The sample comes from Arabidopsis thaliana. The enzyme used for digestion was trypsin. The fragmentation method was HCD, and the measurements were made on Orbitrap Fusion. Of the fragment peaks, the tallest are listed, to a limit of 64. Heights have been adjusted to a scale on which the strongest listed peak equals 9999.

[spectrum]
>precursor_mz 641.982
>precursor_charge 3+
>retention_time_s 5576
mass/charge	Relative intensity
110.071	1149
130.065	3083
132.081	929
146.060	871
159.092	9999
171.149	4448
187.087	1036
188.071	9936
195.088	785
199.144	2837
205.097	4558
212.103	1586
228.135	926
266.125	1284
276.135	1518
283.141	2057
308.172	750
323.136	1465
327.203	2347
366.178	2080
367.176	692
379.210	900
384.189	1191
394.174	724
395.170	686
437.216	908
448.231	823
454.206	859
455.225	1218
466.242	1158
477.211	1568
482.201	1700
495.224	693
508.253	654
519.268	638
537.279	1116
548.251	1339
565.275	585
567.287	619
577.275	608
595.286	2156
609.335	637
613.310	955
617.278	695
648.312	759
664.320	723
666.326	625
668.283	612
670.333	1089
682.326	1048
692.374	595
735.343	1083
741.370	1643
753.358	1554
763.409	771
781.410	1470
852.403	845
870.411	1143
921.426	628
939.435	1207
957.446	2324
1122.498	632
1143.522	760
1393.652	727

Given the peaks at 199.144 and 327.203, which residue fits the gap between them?
Observed 128.059, residue mass 128.059, matched to glutamine (Q).

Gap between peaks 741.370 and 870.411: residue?
The two peaks differ by 129.041; this matches glutamate (E), residue mass 129.043.

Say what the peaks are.
110.071 is immonium H; 159.092 is immonium W; 171.149 is a(2); 187.087 is y(1)-H2O; 195.088 is int GH; 199.144 is b(2); 205.097 is y(1); 212.103 is int PN; 228.135 is int VQ; 266.125 is int AGH; 276.135 is y(2); 283.141 is int PNA; 308.172 is int GHI; 327.203 is b(3); 379.210 is int AGHI; 384.189 is int PNAT; 395.170 is int EAGH; 455.225 is int PNATA; 609.335 is b(6); 613.310 is y(5); 670.333 is y(6); 692.374 is b(7)-H2O; 741.370 is y(7); 763.409 is b(8)-H2O; 852.403 is y(8)-H2O; 870.411 is y(8); 939.435 is y(9)-H2O; 957.446 is y(9); 1143.522 is y(10)

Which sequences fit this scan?
VVQPNATAWSEAGHISAW, 99%